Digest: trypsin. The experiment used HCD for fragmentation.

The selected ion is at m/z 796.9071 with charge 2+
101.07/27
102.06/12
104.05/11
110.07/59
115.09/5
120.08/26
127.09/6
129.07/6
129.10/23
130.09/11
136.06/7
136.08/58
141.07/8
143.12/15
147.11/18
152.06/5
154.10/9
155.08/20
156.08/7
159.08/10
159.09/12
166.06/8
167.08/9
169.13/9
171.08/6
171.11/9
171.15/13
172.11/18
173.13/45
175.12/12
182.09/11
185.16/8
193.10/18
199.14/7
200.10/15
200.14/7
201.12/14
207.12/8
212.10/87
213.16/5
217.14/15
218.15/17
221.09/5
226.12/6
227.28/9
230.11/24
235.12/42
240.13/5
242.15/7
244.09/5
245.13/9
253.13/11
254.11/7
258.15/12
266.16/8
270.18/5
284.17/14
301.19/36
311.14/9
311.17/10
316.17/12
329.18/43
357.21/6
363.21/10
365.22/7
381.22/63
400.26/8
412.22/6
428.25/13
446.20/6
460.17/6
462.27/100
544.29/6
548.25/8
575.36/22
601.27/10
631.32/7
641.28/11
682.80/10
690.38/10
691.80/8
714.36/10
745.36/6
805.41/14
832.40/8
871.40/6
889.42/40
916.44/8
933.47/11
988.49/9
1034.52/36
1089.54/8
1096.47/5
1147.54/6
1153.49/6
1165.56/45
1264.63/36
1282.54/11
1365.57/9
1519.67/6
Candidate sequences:
* ASAVVMTQDDLPFAK (99%)
Formula: C70H113N17O23S | Precursor mass error: +5.1 ppm | Bonds covered: 13 of 14 | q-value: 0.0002 | Cleavage: one end was not made by the enzyme
Peak assignments: 147.11 = y1; 218.15 = y2; 365.22 = y3; 462.27 = y4; 575.36 = y5; 690.38 = y6; 805.41 = y7; 933.47 = y8; 1034.52 = y9; 1165.56 = y10; 1264.63 = y11; 159.08 = b2; 230.11 = b3; 329.18 = b4; 428.25 = b5; 129.10 = y1-H2O; 130.09 = y1-NH3; 200.14 = y2-H2O; 201.12 = y2-NH3; 916.44 = y8-NH3; 1147.54 = y10-H2O; 141.07 = b2-H2O; 212.10 = b3-H2O; 311.17 = b4-H2O; 301.19 = a4; 400.26 = a5; 240.13 = int(SAV-H2O); 258.15 = int(SAV); 270.18 = int(AVV); 316.17 = int(PFA); 357.21 = int(SAVV); 460.17 = int(TQDD); 101.07 = Q immonium; 104.05 = M immonium; 120.08 = F immonium